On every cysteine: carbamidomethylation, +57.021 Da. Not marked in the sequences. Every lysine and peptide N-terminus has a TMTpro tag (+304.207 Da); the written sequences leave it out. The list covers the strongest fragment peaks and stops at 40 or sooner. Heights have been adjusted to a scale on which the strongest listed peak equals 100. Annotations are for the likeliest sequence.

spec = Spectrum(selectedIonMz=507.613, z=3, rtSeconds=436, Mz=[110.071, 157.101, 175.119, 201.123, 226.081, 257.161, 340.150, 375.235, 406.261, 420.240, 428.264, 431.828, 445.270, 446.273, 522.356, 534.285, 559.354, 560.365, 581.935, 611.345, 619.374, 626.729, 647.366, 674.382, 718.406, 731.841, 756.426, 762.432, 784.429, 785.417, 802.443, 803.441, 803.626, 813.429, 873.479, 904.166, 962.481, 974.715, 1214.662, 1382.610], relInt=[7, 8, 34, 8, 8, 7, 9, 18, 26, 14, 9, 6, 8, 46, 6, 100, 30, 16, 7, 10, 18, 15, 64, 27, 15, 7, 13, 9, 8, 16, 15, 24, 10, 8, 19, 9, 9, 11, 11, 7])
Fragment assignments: y1 at 175.119 | internal-TV at 201.123 | y2-NH3 at 257.161 | y3 at 375.235 | b1 at 420.240 | y4-H2O at 428.264 | y4 at 446.273 | b2 at 534.285 | y5 at 559.354 | a3 at 619.374 | b3 at 647.366 | y6 at 674.382 | b4 at 718.406 | y7-H2O at 784.429 | y7-NH3 at 785.417 | y7 at 802.443 | y7 iso1 at 803.441 | y8 at 873.479
Interpretation: DNLAQDLATVR at M+1 - 0.75; alternatively DNLAQ(+0.98)DLATVR - 0.10
Protein's organism: Homo sapiens

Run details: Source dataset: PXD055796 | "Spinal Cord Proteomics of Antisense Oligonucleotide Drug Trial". Species sampled: Homo sapiens. Conditions of this sample: run type: fraction series; material: spinal cord tissue; extract: high-pH reversed-phase peptide fraction; fraction: 60. The proteins had been digested by trypsin. The fragmentation method was HCD, and the measurements were made on Orbitrap Astral.